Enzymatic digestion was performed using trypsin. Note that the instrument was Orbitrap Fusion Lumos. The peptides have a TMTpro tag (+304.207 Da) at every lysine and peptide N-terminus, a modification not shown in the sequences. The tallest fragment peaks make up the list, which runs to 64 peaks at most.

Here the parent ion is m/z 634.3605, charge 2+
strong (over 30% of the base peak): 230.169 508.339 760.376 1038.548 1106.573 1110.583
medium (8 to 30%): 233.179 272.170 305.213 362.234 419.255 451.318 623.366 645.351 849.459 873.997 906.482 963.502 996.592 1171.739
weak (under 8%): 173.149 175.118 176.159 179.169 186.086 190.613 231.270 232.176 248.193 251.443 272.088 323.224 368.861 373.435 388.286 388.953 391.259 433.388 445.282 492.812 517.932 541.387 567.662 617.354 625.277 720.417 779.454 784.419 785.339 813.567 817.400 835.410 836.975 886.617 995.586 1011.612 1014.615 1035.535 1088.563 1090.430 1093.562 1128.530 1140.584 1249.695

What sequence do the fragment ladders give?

The precursor appears at m/z 634.3605 with charge 2+; its neutral mass is 1266.706 Da.

y ladder from the C-terminus, baseline water + proton = 19.018:
y1 451.318: +432.300 = K(+304.21)
y2 508.339: +57.021 = G
y3 623.366: +115.027 = D
y5 849.459: +226.093 = tentatively E + P, order unknown
y6 906.482: +57.023 = G
Going from the last y ion to the whole peptide (MH+): 361.23 = G with the terminal +304.21

b ladder, starting at 1.007 for a proton, read from the N-terminus:
b1 362.234: +361.227 = G with the terminal +304.21
b2 419.255: +57.021 = G
b4 645.351: +226.096 = tentatively E + P, order unknown
b5 760.376: +115.025 = D
b6 817.400: +57.024 = G
Gap between the last b ion and the whole peptide (MH+, less water): 432.30 = K(+304.21)

Together the steps give GG[226.096 Da]DGK, with each open stretch written as its mass.

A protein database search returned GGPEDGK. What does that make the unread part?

226.096: PE, 226.095 by calculation
Peptide mass: 1266.707 Da (calculated).

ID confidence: 0.90
Ion assignments:
ion	m/z
y1	451.32
y2	508.34
y3	623.37
y5	849.46
y6	906.48
b1	362.23
b2	419.26
b4	645.35
b5	760.38
b6	817.40
a2	391.26
a4	617.35
whole tag	305.21